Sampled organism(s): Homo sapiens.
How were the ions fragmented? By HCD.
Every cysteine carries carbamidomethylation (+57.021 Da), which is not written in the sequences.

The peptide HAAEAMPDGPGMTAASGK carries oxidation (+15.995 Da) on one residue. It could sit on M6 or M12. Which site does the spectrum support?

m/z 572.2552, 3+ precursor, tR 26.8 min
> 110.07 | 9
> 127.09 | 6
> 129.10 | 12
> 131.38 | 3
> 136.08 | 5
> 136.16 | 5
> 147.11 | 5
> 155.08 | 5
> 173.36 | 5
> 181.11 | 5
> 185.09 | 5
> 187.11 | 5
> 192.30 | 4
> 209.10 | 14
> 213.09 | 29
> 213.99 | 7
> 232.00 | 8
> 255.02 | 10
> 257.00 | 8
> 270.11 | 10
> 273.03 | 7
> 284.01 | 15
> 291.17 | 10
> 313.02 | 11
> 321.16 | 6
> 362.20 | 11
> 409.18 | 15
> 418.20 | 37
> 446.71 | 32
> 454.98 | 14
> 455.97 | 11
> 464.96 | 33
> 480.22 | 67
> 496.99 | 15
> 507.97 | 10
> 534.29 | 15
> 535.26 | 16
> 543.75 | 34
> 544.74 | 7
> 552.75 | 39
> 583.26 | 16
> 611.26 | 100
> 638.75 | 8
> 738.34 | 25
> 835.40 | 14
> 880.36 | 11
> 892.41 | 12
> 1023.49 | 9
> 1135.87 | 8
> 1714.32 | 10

Modified at M12: HAAEAMPDGPGM[Oxidation]TAASGK. The modification must be on M12, not on M6, to fit y9²⁺ at 418.20, y12²⁺ at 552.75 and b6 at 611.26.

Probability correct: 0.99
Matched peaks: y1 +K (147.11), y3 +SG (291.17), y4 +A (362.20), y6 +TA (534.29), y8 +GM[Oxidation] (738.34), y9 +P (835.40), y9²⁺ (418.20), y10 +G (892.41), y10²⁺ (446.71), y12²⁺ +PD (552.75), b2 +HA (209.10), b4 +AE (409.18), b5 +A (480.22), b6 +M (611.26), b9 +PDG (880.36), y1-H2O (129.10), y2-NH3 (187.11), y12-H2O²⁺ (543.75), a2 (181.11), a6 (583.26), internal-GP-CO (127.09), internal-GP (155.08), internal-PD-CO (185.09), internal-PD (213.09), internal-PDG (270.11), Imm-H (110.07)